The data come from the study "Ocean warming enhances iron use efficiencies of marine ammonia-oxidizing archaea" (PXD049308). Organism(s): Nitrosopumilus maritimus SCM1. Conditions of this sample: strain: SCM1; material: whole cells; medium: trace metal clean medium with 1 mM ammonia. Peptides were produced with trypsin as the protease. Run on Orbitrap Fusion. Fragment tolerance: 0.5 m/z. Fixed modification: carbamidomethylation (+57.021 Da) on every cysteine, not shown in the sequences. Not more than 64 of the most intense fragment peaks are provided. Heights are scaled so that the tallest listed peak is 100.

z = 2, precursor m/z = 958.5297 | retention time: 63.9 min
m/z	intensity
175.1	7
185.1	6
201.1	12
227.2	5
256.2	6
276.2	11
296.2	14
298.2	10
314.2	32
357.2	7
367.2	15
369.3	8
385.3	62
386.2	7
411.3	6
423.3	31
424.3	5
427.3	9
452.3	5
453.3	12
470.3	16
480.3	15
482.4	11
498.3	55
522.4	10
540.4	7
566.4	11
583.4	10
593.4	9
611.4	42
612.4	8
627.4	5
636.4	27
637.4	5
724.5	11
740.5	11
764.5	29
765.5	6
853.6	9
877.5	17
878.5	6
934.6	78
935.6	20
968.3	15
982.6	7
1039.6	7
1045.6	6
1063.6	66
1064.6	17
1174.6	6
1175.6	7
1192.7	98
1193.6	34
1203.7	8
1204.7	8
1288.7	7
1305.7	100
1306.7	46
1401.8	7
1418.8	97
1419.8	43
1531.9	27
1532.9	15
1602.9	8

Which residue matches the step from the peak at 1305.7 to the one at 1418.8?
The difference is 113.1, which corresponds to leucine or isoleucine (L/I), residue mass 113.1.

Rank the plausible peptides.
EALAILLEEGLQNVFTR
Match confidence: very strong, 99%

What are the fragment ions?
{"y1 +R": 175.1, "y2 +T": 276.2, "y3 +F": 423.3, "y4 +V": 522.4, "y5 +N": 636.4, "y6 +Q": 764.5, "y7 +L": 877.5, "y8 +G": 934.6, "y9 +E": 1063.6, "y10 +E": 1192.7, "y11 +L": 1305.7, "y12 +L": 1418.8, "y13 +I": 1531.9, "y14 +A": 1602.9, "b2 +EA": 201.1, "b3 +L": 314.2, "b4 +A": 385.3, "b5 +I": 498.3, "b6 +L": 611.4, "b7 +L": 724.5, "b8 +E": 853.6, "b9 +E": 982.6, "b10 +G": 1039.6, "y9-H2O": 1045.6, "y10-H2O": 1174.6, "y10-NH3": 1175.6, "y11-NH3": 1288.7, "y12-NH3": 1401.8, "b3-H2O": 296.2, "b4-H2O": 367.2, "b5-H2O": 480.3, "b6-H2O": 593.4, "a4": 357.2, "a5": 470.3, "a6": 583.4, "b4 iso1": 386.2, "y3 iso1": 424.3, "b6 iso1": 612.4, "y5 iso1": 637.4, "y6 iso1": 765.5, "y7 iso1": 878.5, "y8 iso1": 935.6, "y9 iso1": 1064.6, "y10 iso1": 1193.6, "y11 iso1": 1306.7, "y12 iso1": 1419.8, "y13 iso1": 1532.9}